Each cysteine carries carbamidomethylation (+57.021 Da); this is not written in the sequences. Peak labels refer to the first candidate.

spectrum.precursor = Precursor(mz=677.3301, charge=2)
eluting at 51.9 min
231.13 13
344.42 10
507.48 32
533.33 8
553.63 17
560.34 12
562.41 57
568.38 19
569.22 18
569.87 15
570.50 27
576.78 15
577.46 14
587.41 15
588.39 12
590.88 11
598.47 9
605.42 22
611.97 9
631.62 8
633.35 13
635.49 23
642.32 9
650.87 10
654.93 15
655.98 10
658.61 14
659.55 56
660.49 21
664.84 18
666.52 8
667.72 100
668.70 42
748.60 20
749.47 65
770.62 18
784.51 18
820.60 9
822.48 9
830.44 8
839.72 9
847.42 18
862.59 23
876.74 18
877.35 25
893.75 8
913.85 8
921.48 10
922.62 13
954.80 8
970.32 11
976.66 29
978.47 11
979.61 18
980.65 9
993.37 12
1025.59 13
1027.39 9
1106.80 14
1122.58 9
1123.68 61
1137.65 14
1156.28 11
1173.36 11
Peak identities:
y2+ +YR[+6.0201]	344.42
y3+ +Y	507.48
y4+ +Q	635.49
y5+ +N	749.47
y6+ +L	862.59
y7+ +N	976.66
y8+ +F	1123.68
y8++	562.41
b2+ +TE	231.13
b5+ +FNL	605.42
b7+ +NQ	847.42
b5-H2O+	587.41
b7-NH3+	830.44
a5+	577.46
Possible identities: {"TEFNLNQYYR[+6.0201]": 0.99}
Modifications: a heavy SILAC label on R10 | Formula: C55[13C]6H86N16O19 | Matched intensity: 33% | Protein match: Collagen alpha-1(XII) chain (Col12a1, Q60847) | Organism: Mus musculus | Observed mass: 1352.646 Da

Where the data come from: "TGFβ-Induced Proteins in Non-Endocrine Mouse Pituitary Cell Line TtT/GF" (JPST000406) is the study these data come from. Sample origin: Mus musculus. Conditions of this sample: strain: TtT/GF; material: cultured cells; silac mix: vehicle (light) and TGFβ (heavy); fraction: fraction 9. The sample was digested using trypsin. The measurements were made on LTQ Orbitrap. Fragments were measured at unit resolution, so match them within 0.5 m/z.